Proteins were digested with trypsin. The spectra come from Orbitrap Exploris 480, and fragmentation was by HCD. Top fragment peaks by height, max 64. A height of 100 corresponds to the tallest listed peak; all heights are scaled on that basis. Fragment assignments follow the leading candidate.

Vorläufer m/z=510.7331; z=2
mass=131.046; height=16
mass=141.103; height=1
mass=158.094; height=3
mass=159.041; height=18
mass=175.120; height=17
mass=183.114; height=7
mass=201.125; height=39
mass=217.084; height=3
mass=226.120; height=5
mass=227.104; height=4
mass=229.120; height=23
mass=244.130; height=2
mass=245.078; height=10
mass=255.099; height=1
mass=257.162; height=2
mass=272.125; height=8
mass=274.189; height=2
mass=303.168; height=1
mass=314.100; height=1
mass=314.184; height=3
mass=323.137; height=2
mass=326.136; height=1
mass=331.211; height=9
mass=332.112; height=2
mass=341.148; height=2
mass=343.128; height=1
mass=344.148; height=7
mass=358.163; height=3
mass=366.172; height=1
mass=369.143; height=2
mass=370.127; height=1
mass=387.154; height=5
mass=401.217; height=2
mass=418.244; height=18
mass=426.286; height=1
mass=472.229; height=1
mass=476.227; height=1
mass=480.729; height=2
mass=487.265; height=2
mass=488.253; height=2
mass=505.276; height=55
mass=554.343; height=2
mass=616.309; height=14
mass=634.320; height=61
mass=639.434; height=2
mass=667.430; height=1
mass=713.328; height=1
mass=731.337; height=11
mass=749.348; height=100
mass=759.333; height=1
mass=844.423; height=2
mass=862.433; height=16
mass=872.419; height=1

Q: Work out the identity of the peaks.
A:
- 175.120: y1
- 274.189: y2
- 331.211: y3
- 418.244: y4
- 505.276: y5
- 634.320: y6
- 749.348: y7
- 862.433: y8
- 159.041: b1
- 272.125: b2
- 387.154: b3
- 158.094: y1-NH3
- 257.162: y2-NH3
- 314.184: y3-NH3
- 401.217: y4-NH3
- 487.265: y5-H2O
- 488.253: y5-NH3
- 616.309: y6-H2O
- 731.337: y7-H2O
- 366.172: y7-H2O(2+)
- 844.423: y8-H2O
- 369.143: b3-H2O
- 131.046: a1
- 244.130: a2
- 201.125: internal LD-CO
- 217.084: internal ES
- 229.120: internal LD
- 245.078: internal DE
- 314.100: internal DES-H2O
- 332.112: internal DES
- 358.163: internal LDE

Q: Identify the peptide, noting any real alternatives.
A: [+43.0058]-DLDESSGVR 0.90